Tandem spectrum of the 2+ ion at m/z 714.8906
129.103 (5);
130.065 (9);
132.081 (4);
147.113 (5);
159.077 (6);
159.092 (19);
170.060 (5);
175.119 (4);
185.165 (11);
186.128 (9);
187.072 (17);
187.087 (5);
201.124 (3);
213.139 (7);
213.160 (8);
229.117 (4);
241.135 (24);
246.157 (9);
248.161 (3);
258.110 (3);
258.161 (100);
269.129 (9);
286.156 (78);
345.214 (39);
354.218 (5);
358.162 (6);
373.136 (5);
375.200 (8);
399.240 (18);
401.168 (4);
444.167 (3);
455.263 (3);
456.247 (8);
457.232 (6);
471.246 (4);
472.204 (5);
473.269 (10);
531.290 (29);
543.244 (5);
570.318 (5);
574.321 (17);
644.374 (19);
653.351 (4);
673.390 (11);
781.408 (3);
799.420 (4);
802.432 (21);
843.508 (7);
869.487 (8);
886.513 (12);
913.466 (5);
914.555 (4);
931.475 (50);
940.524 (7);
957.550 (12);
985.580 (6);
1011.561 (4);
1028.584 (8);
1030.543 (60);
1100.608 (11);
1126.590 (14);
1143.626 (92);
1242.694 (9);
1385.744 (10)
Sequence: WVIVEEVTQPTK, near certain
Elemental formula: C66H105N15O20; Mass error: +0.4 ppm; Intensity explained: 65%; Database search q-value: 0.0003; Measured neutral mass: 1427.767 Da; Residues whose order the peaks leave open: none
Labelled peaks:
mz,ion
147.113,y1
248.161,y2
345.214,y3
473.269,y4
574.321,y5
673.390,y6
802.432,y7
931.475,y8
1030.543,y9
1143.626,y10
1242.694,y11
286.156,b2
399.240,b3
129.103,y1-H2O
455.263,y4-H2O
456.247,y4-NH3
913.466,y8-H2O
457.232,y8-H2O++
258.161,a2
185.165,internal-VI-CO
201.124,internal-VT
213.160,internal-VI
229.117,internal-VE
358.162,internal-VEE
471.246,internal-IVEE
159.092,Imm-W

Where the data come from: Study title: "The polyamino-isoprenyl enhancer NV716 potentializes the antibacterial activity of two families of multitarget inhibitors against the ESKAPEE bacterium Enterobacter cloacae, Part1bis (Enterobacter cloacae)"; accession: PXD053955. Sample organism: Enterobacter cloacae. The sample: strain: ATCC 23355; material: cell lysate; extract: streptavidin enrichment of click-labelled proteins. Cleaved with trypsin. Spectra were acquired on Q Exactive Plus. Processing: isotope clusters collapsed and converted to charge 1; other peaks left as measured.